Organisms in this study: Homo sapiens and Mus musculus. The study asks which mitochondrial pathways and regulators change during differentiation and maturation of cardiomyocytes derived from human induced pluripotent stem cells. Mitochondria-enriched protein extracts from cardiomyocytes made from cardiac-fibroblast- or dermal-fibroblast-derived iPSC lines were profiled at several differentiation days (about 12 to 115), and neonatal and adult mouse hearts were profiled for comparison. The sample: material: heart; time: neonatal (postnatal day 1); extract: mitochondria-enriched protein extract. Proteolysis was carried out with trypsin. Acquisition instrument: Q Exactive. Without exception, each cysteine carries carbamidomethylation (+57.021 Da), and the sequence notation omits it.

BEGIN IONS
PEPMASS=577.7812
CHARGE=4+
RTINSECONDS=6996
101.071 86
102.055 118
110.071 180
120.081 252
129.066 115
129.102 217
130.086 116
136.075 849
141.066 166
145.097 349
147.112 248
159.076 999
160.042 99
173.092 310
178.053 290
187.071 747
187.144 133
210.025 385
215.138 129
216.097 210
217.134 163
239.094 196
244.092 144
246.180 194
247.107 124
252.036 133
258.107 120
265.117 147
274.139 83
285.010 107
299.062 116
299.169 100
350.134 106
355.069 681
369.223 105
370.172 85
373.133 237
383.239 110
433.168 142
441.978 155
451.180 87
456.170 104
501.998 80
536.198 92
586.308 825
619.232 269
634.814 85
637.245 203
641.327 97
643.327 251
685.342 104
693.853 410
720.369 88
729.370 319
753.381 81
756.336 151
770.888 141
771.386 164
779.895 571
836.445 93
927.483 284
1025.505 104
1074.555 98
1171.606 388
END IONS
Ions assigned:
y(1)+ 147.112
y(2)+ 246.180
y(3)+ 383.239
y(5)+ 641.327
y(8)+ 927.483
y(9)+ 1074.555
y(10)+ 1171.606
y(10)++ 586.308
y(11)++ 643.327
y(12)++ 693.853
y(13)++ 729.370
y(14)++ 779.895
y(15)++ 836.445
b(2)+ 187.071
b(3)+ 244.092
b(4)+ 373.133
b(5)+ 536.198
b(6)+ 637.245
y(1)-H2O+ 129.102
y(1)-NH3+ 130.086
y(11)-NH3++ 634.814
y(12)-NH3++ 685.342
y(13)-H2O++ 720.369
y(14)-H2O++ 770.888
y(14)-NH3++ 771.386
b(6)-H2O+ 619.232
a(2)+ 159.076
a(3)+ 216.097
AG-CO internal 101.071
AG internal 129.066
TA-CO internal 145.097
TA internal 173.092
TI-CO internal 187.144
TI internal 215.138
YT-H2O internal 247.107
AGE internal 258.107
YT internal 265.117
TAT internal 274.139
GEY internal 350.134
GEYT internal 451.180
E immonium 102.055
H immonium 110.071
F immonium 120.081
Y immonium 136.075
Suggested sequence: DAGEYTITATNPFGTKEEHVK
Chance of being right: 99%
Theoretical neutral mass: 2307.1019 Da
Explained intensity: 76%
Bonds covered: 16 of 20
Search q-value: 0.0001
Protein's organism: Mus musculus
Neutral mass: 2307.096 Da
Order taken from the database: D1-A2, G14-K16